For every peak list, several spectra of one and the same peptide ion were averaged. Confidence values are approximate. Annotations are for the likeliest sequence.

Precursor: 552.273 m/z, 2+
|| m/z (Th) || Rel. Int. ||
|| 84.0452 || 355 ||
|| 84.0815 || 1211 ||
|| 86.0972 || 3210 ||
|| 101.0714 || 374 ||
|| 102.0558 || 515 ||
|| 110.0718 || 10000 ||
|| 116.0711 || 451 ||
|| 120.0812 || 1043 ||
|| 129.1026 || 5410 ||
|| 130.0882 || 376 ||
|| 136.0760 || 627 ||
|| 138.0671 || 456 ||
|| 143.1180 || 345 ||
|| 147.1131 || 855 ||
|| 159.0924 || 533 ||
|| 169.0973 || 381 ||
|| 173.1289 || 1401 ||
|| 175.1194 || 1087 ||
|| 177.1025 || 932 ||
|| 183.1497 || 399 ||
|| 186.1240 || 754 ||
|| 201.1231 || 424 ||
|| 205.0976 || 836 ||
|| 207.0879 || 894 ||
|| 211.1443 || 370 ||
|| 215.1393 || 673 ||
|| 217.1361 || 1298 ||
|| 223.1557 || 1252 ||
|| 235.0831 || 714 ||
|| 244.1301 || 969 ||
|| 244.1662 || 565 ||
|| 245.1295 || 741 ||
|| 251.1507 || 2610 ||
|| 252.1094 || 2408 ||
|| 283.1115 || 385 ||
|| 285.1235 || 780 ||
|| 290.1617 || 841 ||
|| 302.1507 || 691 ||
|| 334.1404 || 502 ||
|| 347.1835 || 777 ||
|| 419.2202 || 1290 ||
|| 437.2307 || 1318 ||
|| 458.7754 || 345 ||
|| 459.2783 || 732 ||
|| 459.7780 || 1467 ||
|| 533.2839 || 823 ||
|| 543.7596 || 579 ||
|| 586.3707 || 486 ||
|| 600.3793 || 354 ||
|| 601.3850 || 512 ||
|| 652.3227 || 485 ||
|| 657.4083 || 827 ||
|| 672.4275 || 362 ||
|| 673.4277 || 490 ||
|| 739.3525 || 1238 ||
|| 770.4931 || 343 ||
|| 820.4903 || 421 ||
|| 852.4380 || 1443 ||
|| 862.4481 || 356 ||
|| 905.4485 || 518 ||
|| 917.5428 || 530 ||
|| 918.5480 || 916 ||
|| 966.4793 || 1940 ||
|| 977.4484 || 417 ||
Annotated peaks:
y1 175.1194
y5 652.3227
y6 739.3525
y7 852.4380
y8 966.4793
b2 252.1094
b2-NH3 235.0831
b3-H2O 347.1835
parent-NH3(2+) 543.7596
Imm-L/I 86.0972
Imm-H 110.0718
Imm-F 120.0812
Imm-W 159.0924
Candidate peptides:
#1 HNLSGFWSR (very strong, 99%)
Calculated mass: 1102.5308 Da; Cleavages seen: 5 of 8; Species: Escherichia coli; Residues whose order the peaks leave open: G5-S8

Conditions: The sample originates from Escherichia coli. For these spectra the fragmentation method was HCD.